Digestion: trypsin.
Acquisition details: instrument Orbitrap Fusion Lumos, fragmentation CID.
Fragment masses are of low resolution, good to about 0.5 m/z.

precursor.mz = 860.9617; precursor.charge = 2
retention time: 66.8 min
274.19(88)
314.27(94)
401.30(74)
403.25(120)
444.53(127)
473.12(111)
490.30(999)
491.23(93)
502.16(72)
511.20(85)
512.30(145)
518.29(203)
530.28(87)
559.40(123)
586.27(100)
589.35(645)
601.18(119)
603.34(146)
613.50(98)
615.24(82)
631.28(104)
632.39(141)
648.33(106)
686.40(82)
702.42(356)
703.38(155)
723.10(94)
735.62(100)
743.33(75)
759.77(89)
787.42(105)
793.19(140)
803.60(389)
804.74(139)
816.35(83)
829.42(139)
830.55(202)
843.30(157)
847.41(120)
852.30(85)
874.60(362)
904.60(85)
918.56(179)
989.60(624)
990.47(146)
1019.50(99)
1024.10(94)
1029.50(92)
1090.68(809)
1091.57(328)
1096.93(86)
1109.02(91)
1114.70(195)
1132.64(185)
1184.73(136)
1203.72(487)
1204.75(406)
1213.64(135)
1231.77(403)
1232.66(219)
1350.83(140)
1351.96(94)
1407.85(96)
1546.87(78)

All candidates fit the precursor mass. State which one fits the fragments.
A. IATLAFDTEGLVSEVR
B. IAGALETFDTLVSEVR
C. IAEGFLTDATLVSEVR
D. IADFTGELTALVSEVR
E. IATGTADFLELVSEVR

Option C.

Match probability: 99%
Peak labels: 274.19: y2; 403.25: y3; 490.30: y4; 589.35: y5; 702.42: y6; 803.60: y7; 874.60: y8; 989.60: y9; 1090.68: y10; 1203.72: y11; 1350.83: y12; 1407.85: y13; 314.27: b3; 518.29: b5; 631.28: b6; 847.41: b8; 918.56: b9; 1019.50: b10; 1132.64: b11; 1231.77: b12; 1546.87: b15; 829.42: b8-H2O; 1114.70: b11-H2O; 1213.64: b12-H2O; 603.34: a6; 852.30: precursor-H2O++; 491.23: y4 13C; 703.38: y6 13C; 804.74: y7 13C; 990.47: y9 13C; 1091.57: y10 13C; 1204.75: y11 13C; 1232.66: b12 13C; 1351.96: y12 13C